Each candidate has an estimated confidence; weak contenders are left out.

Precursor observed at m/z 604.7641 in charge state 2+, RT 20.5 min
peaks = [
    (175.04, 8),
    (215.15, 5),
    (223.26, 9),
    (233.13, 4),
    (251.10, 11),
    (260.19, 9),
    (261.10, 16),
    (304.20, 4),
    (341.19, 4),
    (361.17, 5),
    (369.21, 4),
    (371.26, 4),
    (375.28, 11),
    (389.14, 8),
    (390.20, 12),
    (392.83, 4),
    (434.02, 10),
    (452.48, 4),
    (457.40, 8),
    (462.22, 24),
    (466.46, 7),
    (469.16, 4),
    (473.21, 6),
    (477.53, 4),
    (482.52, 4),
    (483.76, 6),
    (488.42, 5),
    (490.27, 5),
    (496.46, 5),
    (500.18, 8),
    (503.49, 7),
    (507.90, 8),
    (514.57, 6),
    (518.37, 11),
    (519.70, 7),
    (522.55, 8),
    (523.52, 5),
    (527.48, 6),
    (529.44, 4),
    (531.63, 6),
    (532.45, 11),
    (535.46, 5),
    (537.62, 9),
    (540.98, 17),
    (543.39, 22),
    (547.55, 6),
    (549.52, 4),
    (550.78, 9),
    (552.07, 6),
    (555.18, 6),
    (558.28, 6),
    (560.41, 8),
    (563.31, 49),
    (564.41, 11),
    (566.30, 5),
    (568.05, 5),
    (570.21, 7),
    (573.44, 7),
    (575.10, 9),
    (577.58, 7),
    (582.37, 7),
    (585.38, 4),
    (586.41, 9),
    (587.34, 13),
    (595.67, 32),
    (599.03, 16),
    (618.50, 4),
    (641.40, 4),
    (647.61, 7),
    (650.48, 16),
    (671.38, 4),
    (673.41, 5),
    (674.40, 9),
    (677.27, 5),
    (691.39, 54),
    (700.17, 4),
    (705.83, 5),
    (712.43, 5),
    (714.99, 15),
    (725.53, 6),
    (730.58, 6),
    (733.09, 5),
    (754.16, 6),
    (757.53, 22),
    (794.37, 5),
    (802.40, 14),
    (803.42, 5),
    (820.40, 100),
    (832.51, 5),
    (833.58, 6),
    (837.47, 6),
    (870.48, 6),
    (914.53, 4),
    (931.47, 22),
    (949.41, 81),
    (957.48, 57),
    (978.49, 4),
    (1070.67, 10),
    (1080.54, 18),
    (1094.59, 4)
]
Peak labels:
260.19 b3
304.20 y2
361.17 a4
371.26 b4-H2O
375.28 y3
389.14 b4
462.22 y4
490.27 a5
500.18 b5-H2O
518.37 b5
540.98 y9²⁺
563.31 y5
564.41 y5+i
595.67 precursor-H2O²⁺
673.41 y6-H2O
674.40 y6-NH3
691.39 y6
802.40 y7-H2O
820.40 y7
931.47 y8-H2O
949.41 y8
1080.54 y9
Rank 1: GAMEEQTSAER, probability 0.99
Mods: none; Molecular formula: C46H77N15O21S; Precursor mass error: -0.2 ppm; Measured neutral mass: 1207.514 Da

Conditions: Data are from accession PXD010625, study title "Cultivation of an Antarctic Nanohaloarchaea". Sample details: run type: fraction series; organism: Candidatus Nanohaloarchaeum antarcticus with Halorubrum lacusprofundi (enrichment co-culture); material: cells (whole cell protein extract); extract: SDS-PAGE gel slice, in-gel trypsin digest; fraction: gel slice below 52 kDa. Digestion protease: trypsin. Instrument used: Orbitrap Fusion Lumos. Fragments were measured at unit resolution, so match them within 0.5 m/z.